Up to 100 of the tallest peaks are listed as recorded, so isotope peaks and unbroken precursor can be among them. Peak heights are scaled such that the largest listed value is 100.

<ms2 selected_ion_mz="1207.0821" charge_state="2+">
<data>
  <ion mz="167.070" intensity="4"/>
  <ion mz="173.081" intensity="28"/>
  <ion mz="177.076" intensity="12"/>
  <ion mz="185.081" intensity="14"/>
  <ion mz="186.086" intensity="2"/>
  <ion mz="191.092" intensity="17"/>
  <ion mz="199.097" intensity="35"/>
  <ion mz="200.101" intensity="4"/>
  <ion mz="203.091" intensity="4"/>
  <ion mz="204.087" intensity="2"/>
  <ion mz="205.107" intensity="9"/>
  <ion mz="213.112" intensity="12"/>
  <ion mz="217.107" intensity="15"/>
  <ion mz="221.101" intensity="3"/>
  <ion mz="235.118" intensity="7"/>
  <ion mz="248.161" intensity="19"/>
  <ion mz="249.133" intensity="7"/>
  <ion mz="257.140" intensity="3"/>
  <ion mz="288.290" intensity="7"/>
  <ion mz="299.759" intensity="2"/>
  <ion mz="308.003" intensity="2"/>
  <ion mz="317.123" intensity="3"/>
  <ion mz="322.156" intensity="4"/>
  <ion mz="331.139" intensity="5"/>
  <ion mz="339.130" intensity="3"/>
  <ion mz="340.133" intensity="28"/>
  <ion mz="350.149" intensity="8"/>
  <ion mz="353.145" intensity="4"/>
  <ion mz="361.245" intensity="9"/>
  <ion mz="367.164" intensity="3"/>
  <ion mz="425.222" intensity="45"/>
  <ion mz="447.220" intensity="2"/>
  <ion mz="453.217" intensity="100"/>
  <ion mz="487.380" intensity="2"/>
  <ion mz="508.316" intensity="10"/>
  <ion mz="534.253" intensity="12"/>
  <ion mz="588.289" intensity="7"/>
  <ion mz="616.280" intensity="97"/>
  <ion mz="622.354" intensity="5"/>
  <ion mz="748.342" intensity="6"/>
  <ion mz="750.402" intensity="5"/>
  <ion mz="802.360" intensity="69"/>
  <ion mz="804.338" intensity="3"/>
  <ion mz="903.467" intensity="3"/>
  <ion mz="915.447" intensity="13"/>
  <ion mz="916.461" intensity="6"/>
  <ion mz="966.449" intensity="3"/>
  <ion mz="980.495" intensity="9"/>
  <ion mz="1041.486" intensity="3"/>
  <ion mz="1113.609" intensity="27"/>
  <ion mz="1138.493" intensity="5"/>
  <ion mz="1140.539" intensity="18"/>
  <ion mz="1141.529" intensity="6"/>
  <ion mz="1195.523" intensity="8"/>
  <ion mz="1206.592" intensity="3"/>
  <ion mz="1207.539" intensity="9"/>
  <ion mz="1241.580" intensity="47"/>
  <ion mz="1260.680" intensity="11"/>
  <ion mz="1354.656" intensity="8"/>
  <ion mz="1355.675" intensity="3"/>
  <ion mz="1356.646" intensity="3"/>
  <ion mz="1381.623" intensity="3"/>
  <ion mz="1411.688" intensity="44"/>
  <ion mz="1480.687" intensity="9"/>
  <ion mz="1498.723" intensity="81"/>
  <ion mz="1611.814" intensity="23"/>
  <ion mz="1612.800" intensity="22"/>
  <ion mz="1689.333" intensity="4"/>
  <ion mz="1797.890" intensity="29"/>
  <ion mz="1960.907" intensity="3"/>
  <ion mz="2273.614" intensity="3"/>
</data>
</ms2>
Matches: {"C[Pyro-carbamidomethyl]PVLYWLSGLTC[Carbamidomethyl]TEQNFITK": "70%", "another sequence or form": "30%"}
Neutral mass: 2412.150 Da
Peak annotations: 248.161 [y2 +TK], 361.245 [y3 +I], 508.316 [y4 +F], 622.354 [y5 +N], 750.402 [y6 +Q], 980.495 [y8 +TE], 1140.539 [y9 +C[Carbamidomethyl]], 1241.580 [y10 +T], 1354.656 [y11 +L], 1411.688 [y12 +G], 1498.723 [y13 +S], 1611.814 [y14 +L], 1797.890 [y15 +W], 340.133 [b3 +C[Pyro-carbamidomethyl]PV], 453.217 [b4 +L], 616.280 [b5 +Y], 802.360 [b6 +W], 915.447 [b7 +L], 1480.687 [y13-H2O], 1041.486 [b9-H2O], 425.222 [a4], 588.289 [a5], 322.156 [int. YW-CO], 350.149 [int. YW]

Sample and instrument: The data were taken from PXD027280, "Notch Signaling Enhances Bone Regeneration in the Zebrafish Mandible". In terms of species, the sample is from Danio rerio. The sample: material: regenerating mandible tissue. The digest was prepared with trypsin. Source instrument: Q Exactive HF. Where isotope peaks gave a fragment's charge, it was converted to its singly charged m/z.